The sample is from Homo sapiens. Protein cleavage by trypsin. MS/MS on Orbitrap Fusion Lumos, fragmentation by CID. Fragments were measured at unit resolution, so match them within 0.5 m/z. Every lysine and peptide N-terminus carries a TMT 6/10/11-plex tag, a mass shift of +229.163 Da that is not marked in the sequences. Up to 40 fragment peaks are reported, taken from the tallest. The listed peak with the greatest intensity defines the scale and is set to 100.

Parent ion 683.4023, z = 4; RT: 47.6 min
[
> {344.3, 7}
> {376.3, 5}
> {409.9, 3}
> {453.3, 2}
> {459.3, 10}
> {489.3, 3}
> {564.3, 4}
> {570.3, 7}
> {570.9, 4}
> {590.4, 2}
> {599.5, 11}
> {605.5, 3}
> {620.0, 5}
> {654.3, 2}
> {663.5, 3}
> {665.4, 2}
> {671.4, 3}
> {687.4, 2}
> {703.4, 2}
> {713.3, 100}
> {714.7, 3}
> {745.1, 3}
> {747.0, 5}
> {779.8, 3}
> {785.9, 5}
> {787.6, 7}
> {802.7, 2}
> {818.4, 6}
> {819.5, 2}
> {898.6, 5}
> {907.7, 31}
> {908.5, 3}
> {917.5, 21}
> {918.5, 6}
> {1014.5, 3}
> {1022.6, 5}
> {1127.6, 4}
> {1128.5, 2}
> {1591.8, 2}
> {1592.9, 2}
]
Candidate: QLAEFVPLDYSVPIEIPTIK
Confidence: 0.99
Theoretical neutral mass: 2729.5661 Da
Precursor mass error: +5.1 ppm
Intensity explained: 53%
Bond coverage: 13 of 19
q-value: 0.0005
Protein match: Large ribosomal subunit protein mL65 (MRPS30, Q9NP92)
Residues: 246-265
Organism: Homo sapiens
Order taken from the database: Q1-E4, P13-I16
Fragment assignments: 376.3 (y1), 489.3 (y2), 590.4 (y3), 687.4 (y4), 344.3 (y4++), 570.3 (y8++), 620.0 (y9++), 663.5 (y10++), 745.1 (y11++), 907.7 (y14++), 671.4 (b4), 818.4 (b5), 917.5 (b6), 459.3 (b6++), 1014.5 (b7), 1127.6 (b8), 564.3 (b8++), 703.4 (b10++), 747.0 (b11++), 1591.8 (b12), 1022.6 (b16++), 898.6 (y14-H2O++), 453.3 (b2-H2O), 787.6 (b12-H2O++), 819.5 (b5 iso1), 918.5 (b6 iso1), 1128.5 (b8 iso1), 1592.9 (b12 iso1)